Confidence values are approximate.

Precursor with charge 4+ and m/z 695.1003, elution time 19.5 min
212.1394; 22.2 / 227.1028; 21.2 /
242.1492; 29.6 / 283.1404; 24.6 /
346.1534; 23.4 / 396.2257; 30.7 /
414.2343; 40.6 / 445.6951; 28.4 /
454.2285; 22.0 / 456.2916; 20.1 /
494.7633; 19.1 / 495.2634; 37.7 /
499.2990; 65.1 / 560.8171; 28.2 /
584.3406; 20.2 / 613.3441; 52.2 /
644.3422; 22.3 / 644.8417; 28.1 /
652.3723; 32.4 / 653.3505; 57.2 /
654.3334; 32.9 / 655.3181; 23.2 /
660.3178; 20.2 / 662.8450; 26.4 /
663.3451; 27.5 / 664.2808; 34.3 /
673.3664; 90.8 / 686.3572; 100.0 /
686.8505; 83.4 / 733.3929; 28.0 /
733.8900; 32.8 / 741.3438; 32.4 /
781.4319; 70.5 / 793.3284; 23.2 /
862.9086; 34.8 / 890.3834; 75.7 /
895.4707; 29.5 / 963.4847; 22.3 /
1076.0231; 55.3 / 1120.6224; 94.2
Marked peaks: 499.30 y4, 613.34 y5 +N, 781.43 y7 +PA, 895.47 y8 +N, 1120.62 y10 +PK, 560.82 y10^2+, 733.39 y13^2+ +C[+57.0215]GK, 1076.02 y19^2+, 283.14 int(NPA), 346.15 int(C[+57.0215]GK), 414.23 int(GDKL), 733.89 y13^2+ iso1
Ranking:
1. [+43.0058]-AVGDKLPEC[+57.0215]EAVC[+57.0215]GKPKNPANPVQR - 0.90
Modified residues: carbamylation on the N-terminus, carbamidomethylation on C9 and carbamidomethylation on C13
Theoretical neutral mass: 2776.3749 Da
Mass error: -1.0 ppm
Share of listed intensity explained: 35%
Observed mass: 2776.372 Da
Order not fixed by the main ion series: A1-L6, P7-V12, C13-K15, P16-K17, P19-A20, P22-R25

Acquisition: This sample is of Homo sapiens origin. Conditions of this sample: material: lung tissue; clinical group: adjacent non-tumor lung; method: label-free LC-MS/MS, Q Exactive, basic reversed-phase fractionation; fraction: bRPLC fraction 12. Cleavage enzyme: trypsin. Method used for fragmentation: HCD.